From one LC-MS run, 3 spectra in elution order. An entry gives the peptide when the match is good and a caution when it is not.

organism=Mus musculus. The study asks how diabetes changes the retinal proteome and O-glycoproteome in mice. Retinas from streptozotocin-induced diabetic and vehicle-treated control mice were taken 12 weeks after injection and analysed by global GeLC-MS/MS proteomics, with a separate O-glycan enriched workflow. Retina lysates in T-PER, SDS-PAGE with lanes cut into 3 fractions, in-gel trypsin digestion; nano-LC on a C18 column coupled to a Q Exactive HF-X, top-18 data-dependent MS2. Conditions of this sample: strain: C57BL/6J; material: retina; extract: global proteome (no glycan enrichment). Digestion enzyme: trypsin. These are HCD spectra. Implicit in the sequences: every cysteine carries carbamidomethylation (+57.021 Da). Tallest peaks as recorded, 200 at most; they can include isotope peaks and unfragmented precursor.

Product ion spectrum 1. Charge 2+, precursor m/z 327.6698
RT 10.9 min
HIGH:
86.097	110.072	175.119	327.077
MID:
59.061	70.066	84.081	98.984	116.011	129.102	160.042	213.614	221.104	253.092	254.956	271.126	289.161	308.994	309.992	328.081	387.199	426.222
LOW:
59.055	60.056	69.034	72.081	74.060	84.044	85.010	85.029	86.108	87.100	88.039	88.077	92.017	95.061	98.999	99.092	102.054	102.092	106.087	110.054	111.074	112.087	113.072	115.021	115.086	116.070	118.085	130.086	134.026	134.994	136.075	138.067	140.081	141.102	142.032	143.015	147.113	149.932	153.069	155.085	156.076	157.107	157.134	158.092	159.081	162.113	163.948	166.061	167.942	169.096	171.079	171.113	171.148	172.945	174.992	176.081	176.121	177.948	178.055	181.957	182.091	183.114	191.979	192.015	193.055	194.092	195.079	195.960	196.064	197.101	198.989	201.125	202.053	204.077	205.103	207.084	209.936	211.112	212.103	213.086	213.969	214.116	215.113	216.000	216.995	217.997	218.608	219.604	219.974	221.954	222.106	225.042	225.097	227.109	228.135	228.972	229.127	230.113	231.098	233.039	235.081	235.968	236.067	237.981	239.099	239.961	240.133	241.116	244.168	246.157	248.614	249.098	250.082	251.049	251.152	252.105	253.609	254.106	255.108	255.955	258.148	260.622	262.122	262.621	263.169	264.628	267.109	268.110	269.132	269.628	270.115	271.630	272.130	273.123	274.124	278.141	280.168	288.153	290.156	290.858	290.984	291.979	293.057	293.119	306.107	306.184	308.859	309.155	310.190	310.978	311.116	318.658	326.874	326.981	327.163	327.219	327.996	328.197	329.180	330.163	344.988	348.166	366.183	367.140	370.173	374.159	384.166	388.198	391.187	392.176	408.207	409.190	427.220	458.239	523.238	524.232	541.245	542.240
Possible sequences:
#1 GPPGGNR	toss-up
Ion assignments: immonium P at 70.066; immonium R-NH3 at 112.087; b_2 at 155.085; y_1-H2O at 157.107; y_1-NH3 at 158.092; y_1 at 175.119; y_1 M+1 at 176.121; y_2 at 289.161; b_4 at 309.155; b_5-H2O at 348.166; b_5 at 366.183

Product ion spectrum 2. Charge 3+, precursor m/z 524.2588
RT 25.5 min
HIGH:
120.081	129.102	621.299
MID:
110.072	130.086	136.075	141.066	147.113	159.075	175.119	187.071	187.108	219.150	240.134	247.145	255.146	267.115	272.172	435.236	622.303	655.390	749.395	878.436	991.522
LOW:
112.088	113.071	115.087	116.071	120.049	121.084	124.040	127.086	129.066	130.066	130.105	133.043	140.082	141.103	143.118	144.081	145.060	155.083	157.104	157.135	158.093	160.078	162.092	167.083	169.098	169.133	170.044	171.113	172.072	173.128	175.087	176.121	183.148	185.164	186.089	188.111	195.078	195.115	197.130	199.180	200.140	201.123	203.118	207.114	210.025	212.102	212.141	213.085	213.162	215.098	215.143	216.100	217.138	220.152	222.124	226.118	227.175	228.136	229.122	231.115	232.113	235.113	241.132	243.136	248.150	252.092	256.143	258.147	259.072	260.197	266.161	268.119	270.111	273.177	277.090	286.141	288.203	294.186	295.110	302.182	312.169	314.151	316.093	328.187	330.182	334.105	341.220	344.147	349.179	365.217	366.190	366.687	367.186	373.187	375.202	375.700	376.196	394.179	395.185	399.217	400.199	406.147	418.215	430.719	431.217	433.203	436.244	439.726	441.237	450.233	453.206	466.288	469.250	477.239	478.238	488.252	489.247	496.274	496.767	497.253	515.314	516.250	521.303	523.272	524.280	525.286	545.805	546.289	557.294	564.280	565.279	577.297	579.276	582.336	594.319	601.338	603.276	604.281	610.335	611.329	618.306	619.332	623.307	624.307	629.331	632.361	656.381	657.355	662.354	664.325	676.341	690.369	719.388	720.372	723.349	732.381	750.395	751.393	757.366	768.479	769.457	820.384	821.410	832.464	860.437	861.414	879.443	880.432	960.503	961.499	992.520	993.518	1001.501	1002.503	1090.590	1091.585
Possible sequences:
#1 GEM[Oxidation]FVLEKGEYPR	near certain
Monoisotopic mass: 1569.7497 Da | Backbone bonds with an ion: 12 of 12 | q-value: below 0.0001
Ion assignments: immonium R-NH3 at 112.088; immonium F at 120.081; immonium F M+1 at 121.084; immonium Y at 136.075; y_1-NH3 at 158.093; a_2 at 159.075; a_2 M+1 at 160.078; y_1 at 175.119; y_1 M+1 at 176.121; VL-CO internal at 185.164; b_2 at 187.071; VL internal at 213.162; FV-CO internal at 219.150; FV-CO internal M+1 at 220.152; EK-H2O internal at 240.134; LE internal at 243.136; FV internal at 247.145; FV internal M+1 at 248.150; y_2-NH3 at 255.146; EK internal at 258.147; M[Oxidation]F-CO internal at 267.115; M[Oxidation]F-CO internal M+1 at 268.119; b_3-CH4SO at 270.111; y_2 at 272.172; y_2 M+1 at 273.177; M[Oxidation]F internal at 295.110; b_3-H2O at 316.093; b_3 at 334.105; y_6-NH3++ at 366.687; y_6-NH3++ M+1 at 367.186; y_6++ at 375.202; M[Oxidation]FV internal at 394.179; M[Oxidation]FV internal M+1 at 395.185; y_7-H2O++ at 430.719; y_7-H2O++ M+1 at 431.217; y_3 at 435.236; y_7++ at 439.726; y_9++ at 545.805; y_4 at 564.280; y_4 M+1 at 565.279; y_10++ at 619.332; y_5 at 621.299; y_5 M+1 at 622.303; y_5 M+2 at 623.307; y_5 M+3 at 624.307; b_6-CH4SO at 629.331; y_6 at 749.395; y_6 M+1 at 750.395; y_6 M+2 at 751.393; y_12++ at 757.366; y_7-NH3 at 861.414; y_7 at 878.436; y_7 M+1 at 879.443; y_8 at 991.522; y_8 M+1 at 992.520; y_8 M+2 at 993.518; y_9 at 1090.590; y_9 M+1 at 1091.585

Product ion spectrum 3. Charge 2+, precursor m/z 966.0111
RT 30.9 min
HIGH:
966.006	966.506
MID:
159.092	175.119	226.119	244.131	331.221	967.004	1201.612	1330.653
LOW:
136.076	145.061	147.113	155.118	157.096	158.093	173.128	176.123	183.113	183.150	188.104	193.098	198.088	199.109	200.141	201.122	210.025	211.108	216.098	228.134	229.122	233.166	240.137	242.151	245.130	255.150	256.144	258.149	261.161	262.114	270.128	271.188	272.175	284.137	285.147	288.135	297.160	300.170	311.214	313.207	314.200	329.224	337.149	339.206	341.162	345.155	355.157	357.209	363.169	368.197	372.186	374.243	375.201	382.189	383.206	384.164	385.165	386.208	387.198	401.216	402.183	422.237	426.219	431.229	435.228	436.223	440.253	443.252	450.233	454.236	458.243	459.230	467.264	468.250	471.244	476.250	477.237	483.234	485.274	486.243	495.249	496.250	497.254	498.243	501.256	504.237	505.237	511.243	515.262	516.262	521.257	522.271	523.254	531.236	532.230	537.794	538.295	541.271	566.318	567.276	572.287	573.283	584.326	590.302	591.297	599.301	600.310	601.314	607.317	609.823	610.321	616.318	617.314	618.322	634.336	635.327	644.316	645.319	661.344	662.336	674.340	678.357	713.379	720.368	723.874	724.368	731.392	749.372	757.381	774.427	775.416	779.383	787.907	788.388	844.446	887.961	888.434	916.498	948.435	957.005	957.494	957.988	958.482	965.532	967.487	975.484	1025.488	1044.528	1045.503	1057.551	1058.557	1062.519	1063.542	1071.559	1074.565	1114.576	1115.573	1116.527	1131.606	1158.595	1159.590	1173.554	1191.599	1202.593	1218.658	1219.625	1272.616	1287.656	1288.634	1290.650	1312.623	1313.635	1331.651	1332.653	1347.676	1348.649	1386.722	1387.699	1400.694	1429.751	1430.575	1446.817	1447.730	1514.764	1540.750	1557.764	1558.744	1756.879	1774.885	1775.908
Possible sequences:
#1 VGSIQVESGPWLAFERR	near certain
Monoisotopic mass: 1930.0061 Da | Backbone bonds with an ion: 11 of 16 | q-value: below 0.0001
Ion assignments: GS internal at 145.061; b_2 at 157.096; y_1-NH3 at 158.093; immonium W at 159.092; SI-CO internal at 173.128; y_1 at 175.119; y_1 M+1 at 176.123; SI-H2O internal at 183.113; QV-CO internal at 200.141; SI internal at 201.122; b_3-H2O at 226.119; QV internal at 228.134; IQ internal at 242.151; b_3 at 244.131; PW-CO internal at 256.144; WL-CO internal at 272.175; PW internal at 284.137; WL internal at 300.170; y_2-H2O at 313.207; y_2 at 331.221; b_4-H2O at 339.206; GPW internal at 341.162; b_4 at 357.209; b_5-H2O at 467.264; b_5-NH3 at 468.250; b_5 at 485.274; y_8++ at 537.794; y_8++ M+1 at 538.295; y_9++ at 566.318; y_4-NH3 at 590.302; y_10++ at 609.823; y_10++ M+1 at 610.321; y_5-NH3 at 661.344; y_11++ at 674.340; y_5 at 678.357; b_7 at 713.379; y_12++ at 723.874; y_6-NH3 at 774.427; y_13-NH3++ at 779.383; y_13++ at 787.907; y_14++ at 844.446; y_15++ at 887.961; precursor-H2O++ at 957.005; precursor-NH3++ at 957.494; precursor-NH3++ M+1 at 957.988; precursor-NH3++ M+2 at 958.482; precursor++ at 966.006; precursor++ M+1 at 966.506; precursor++ M+2 at 967.004; y_8-NH3 at 1057.551; y_8-NH3 M+1 at 1058.557; y_8 at 1074.565; y_9-NH3 at 1114.576; y_9-NH3 M+1 at 1115.573; y_9 at 1131.606; y_10-NH3 at 1201.612; y_10 at 1218.658; y_11-NH3 at 1330.653; y_11-NH3 M+1 at 1331.651; y_11-NH3 M+2 at 1332.653; y_11 at 1347.676; y_12-NH3 at 1429.751; y_13-NH3 at 1557.764; b_16 at 1756.879